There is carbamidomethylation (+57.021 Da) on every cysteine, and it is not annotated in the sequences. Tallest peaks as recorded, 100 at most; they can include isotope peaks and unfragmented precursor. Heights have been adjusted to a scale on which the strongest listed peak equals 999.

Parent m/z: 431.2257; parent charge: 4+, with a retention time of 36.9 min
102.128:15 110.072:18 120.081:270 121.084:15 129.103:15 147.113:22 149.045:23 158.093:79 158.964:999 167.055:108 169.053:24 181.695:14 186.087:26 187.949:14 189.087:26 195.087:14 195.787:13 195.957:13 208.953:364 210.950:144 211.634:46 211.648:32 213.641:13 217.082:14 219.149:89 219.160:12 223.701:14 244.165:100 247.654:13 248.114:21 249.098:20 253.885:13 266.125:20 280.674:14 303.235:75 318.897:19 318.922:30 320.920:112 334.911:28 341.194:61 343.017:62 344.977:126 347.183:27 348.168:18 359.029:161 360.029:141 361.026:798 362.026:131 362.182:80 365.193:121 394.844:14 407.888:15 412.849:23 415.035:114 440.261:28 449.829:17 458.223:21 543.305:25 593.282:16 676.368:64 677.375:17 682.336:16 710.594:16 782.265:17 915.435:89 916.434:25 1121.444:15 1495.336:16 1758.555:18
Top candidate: QHVPVFVSEQMVGHK (fairly high)
Modifications: none
Elemental formula: C77H120N22O21S
Precursor mass error: +1.0 ppm
Share of listed intensity explained: 16%
Protein: Small ribosomal subunit protein uS19 (rpsS, P73316)
Location: 56-70
Organism: Synechocystis sp.
Observed mass: 1720.874 Da
Order not fixed by the main ion series: Q1-H2, P4-V7, S8-M11, G13-H14
Peak labels:
- 110.07: imm(H)
- 120.08: imm(F)
- 121.08: imm(F) isotope
- 129.10: y1-H2O
- 147.11: y1
- 248.11: b2-H2O
- 249.10: b2-NH3
- 266.13: b2
- 341.19: y3
- 347.18: b3-H2O
- 348.17: b3-NH3
- 365.19: b3
- 440.26: y4
- 458.22: y8++
- 543.31: b5-H2O
- 682.34: y6-NH3
- 915.44: y8
- 916.43: y8 isotope

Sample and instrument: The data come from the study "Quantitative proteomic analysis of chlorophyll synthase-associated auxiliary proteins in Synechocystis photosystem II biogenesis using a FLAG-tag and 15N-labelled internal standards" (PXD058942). Sample origin: Synechocystis sp. PCC 6803. Experimental condition: strain: FLAG-ChlG/ΔchlG/ΔhliC; genotype: FLAG-tagged ChlG, chlG deletion, hliC knockout; material: thylakoid membranes; treatment: high light (300 µmol photons m-2 s-1); time: 2 h high light; medium: BG11; extract: anti-FLAG pulldown of FLAG-ChlG complexes. Digestion of the proteins employed trypsin. Data were collected on Q Exactive HF.